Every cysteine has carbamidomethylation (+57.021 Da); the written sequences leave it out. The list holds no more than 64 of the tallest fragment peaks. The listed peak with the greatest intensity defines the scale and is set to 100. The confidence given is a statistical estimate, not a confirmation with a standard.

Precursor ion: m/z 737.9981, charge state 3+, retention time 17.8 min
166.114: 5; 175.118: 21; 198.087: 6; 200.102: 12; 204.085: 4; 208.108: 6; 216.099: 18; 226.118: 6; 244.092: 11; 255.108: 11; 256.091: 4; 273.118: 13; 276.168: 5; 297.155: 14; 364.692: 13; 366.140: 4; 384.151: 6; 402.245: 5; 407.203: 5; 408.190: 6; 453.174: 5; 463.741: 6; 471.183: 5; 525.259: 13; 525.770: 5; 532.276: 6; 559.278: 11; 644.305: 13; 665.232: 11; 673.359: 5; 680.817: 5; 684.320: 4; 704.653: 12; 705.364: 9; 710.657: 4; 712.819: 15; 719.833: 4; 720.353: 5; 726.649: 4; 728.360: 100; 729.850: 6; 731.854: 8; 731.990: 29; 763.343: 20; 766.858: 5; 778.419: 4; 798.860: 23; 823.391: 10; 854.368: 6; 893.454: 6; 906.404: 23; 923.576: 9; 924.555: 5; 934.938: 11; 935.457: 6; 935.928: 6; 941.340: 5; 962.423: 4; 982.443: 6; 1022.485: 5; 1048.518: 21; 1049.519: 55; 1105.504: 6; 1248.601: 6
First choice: QGSQSQATGEDTEDTM(ox)KNLR [confident, 99%]
Modifications: oxidation on M16; Chemical formula: C85H142N28O39S; Backbone bonds with an ion: 10 of 19; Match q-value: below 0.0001; Protein match: ATP-grasp domain-containing protein (A0A7M7QMB8); Location: 505-524; Species: Nasonia vitripennis; Order taken from the database: Q1-S3, S5-Q6, G9-T12, T15-K17, N18-L19
Peak identities: [(175.118, "y1"), (255.108, "b3-H2O"), (256.091, "b3-NH3"), (273.118, "b3"), (384.151, "b4-NH3"), (402.245, "y3"), (471.183, "b5-NH3"), (680.817, "y12-CH4SO^2"), (712.819, "y12^2"), (731.990, "parent-H2O^3"), (763.343, "y13^2"), (766.858, "y14-CH4SO^2"), (778.419, "y6"), (798.860, "y14^2"), (854.368, "y15-NH3^2"), (893.454, "y7"), (906.404, "y16^2"), (1022.485, "y8")]

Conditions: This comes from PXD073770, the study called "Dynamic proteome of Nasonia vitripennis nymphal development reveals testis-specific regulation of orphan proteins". The material is from Nasonia vitripennis. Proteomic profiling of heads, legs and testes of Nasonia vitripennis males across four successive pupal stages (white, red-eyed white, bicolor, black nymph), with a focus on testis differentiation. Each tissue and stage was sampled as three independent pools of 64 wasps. The protein sample was treated with trypsin for digestion. Analysis was carried out on Q Exactive HF.